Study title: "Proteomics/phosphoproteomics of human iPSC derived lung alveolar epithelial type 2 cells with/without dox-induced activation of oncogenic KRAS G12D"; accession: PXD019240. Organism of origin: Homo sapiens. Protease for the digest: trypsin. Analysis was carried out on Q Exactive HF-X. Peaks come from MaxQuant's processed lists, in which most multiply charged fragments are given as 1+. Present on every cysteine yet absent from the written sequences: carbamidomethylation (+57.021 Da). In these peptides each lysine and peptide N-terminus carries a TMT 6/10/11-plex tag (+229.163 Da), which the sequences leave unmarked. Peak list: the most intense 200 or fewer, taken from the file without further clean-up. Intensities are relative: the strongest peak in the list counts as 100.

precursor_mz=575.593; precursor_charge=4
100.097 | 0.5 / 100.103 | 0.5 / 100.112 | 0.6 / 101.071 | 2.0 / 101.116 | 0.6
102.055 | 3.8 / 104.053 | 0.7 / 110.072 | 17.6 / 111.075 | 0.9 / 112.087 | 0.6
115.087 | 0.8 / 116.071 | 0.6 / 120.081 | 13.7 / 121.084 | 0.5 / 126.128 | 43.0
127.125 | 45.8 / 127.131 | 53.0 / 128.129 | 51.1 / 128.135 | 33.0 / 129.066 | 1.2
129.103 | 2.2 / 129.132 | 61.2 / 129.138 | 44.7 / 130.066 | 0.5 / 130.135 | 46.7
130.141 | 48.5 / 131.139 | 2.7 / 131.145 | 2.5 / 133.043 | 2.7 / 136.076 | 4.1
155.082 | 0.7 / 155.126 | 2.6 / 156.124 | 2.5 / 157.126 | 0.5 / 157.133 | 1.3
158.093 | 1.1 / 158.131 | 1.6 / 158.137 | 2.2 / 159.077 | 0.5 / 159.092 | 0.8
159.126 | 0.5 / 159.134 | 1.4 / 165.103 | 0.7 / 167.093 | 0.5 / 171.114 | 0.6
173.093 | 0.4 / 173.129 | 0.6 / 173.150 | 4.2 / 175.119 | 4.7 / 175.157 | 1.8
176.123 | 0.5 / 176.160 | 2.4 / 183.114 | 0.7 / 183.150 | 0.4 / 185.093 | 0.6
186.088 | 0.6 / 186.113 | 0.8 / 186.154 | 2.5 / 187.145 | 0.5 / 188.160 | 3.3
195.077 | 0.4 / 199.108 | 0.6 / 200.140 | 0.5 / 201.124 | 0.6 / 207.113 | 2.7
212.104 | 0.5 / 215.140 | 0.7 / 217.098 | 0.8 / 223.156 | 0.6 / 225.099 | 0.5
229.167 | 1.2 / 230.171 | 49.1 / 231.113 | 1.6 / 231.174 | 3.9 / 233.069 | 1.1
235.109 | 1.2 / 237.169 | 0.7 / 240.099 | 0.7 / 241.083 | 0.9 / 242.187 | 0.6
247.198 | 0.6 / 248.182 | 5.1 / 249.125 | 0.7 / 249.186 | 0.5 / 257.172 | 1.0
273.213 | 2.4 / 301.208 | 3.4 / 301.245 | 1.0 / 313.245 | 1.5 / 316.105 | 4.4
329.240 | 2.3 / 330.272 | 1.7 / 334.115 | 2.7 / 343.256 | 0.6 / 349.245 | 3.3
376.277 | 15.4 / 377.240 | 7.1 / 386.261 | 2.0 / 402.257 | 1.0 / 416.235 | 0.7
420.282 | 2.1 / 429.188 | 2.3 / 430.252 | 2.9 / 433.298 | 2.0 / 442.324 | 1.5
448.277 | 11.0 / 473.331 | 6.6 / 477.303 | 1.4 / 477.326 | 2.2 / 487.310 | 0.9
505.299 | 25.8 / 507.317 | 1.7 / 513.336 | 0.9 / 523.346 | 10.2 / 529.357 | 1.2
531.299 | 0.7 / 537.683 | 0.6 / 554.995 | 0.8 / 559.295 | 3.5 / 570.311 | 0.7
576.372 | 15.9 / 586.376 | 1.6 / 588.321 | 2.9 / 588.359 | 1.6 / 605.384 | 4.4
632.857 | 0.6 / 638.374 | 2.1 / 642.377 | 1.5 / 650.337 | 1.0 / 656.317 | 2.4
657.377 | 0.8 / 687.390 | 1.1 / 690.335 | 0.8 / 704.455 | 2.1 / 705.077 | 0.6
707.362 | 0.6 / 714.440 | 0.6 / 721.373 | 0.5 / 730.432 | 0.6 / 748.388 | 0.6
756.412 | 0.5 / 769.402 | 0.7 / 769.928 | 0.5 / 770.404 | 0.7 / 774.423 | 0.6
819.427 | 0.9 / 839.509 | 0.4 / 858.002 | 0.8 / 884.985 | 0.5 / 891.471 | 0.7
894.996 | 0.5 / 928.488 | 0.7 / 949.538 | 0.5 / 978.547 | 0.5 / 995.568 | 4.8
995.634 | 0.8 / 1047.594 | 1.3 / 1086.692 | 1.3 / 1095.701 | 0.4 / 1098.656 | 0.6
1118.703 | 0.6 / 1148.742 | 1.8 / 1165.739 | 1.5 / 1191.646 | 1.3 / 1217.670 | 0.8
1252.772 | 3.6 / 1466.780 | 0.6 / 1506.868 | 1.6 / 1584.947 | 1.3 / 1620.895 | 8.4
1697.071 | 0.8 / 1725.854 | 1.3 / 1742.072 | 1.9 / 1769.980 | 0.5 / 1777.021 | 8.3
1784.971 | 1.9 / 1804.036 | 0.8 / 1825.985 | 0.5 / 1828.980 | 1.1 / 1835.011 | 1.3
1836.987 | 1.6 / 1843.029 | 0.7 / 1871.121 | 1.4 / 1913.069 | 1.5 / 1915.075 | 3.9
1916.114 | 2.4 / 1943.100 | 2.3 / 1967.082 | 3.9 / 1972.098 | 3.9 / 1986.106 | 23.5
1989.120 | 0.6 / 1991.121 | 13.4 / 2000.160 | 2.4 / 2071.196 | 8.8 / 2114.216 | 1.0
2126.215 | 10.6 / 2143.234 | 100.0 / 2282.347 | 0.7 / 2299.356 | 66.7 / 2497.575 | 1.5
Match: AEEMKSGLKDFK (fairly confident)
Formula: C92[13C]16H179N19[15N]4O28S
Calculated monoisotopic mass: 2298.3429 Da
Bonds covered: 11 of 11
Measured neutral mass: 2298.343 Da
Residues the ladder does not order: none
Peak assignments: 2299.356 [precursor+]; 129.132 [tag reporter]; 127.131 [tag reporter]; 128.129 [tag reporter]; 230.171 [cleaved tag]; 130.141 [tag reporter]; 130.135 [tag reporter]; 127.125 [tag reporter]; 129.138 [tag reporter]; 126.128 [tag reporter]; 128.135 [tag reporter]; 376.277 [y1+]; 120.081 [immonium F]; 523.346 [y2+]; 1777.021 [b10+]; 231.174 [cleaved tag 13C]; 102.055 [immonium E]; 1252.772 [y7+]; 559.295 [b3+]; 301.208 [b1+]; 430.252 [b2+]; 131.139 [tag reporter]; 131.145 [tag reporter]; 273.213 [a1+]; 638.374 [y3+]; 1165.739 [y6+]; 1047.594 [b5+]; 1191.646 [b7+]; 402.257 [a2+]; 995.634 [y4+]; 690.335 [b4+]; 104.053 [immonium M]; 531.299 [a3+]; 121.084 [immonium F 13C]